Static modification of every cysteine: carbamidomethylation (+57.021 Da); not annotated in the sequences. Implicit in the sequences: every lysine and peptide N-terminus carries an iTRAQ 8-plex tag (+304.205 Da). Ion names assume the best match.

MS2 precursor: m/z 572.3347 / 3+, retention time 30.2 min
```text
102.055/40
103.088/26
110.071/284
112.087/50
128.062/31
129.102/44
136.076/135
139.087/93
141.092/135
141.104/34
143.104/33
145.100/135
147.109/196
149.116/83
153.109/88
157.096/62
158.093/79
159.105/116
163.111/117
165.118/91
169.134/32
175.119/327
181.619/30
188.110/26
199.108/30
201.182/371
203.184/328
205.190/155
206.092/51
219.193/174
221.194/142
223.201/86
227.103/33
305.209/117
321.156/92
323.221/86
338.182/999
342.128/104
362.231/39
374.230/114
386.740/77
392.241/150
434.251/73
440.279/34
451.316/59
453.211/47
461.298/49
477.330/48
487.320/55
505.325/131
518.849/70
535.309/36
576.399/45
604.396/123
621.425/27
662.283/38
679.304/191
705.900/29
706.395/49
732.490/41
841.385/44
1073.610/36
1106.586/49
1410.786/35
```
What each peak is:
- y1 +R, 175.119
- y2 +Y, 338.182
- y3 +D, 453.211
- y5 +PE, 679.304
- b1 +S, 392.241
- b2 +L, 505.325
- b3 +V, 604.396
- b4++ +K, 518.849
- y1-NH3, 158.093
- y2-NH3, 321.156
- y5-NH3, 662.283
- b2-H2O, 487.320
- a2, 477.330
- a3, 576.399
- int PED, 342.128
- Imm-E, 102.055
- Imm-R-NH3, 112.087
- Imm-Y, 136.076
Best candidate: SLVKPEDYR, probability 0.99
PTMs: only the fixed ones
Elemental formula: C63[13C]14H127N19[15N]2O22
Calculated mass: 1713.9875 Da
Precursor mass error: -3.0 ppm
Matched intensity: 40%
Backbone bonds with an ion: 7 of 8
Order taken from the database: P5-E6

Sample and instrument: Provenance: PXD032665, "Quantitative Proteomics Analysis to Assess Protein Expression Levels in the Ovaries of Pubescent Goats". Sample origin: Capra hircus. The sample: strain: Anhui white goat; material: ovary; itraq mix: prepubertal and pubertal ovaries. The protein sample was treated with trypsin for digestion. The instrument in this experiment was Q Exactive HF.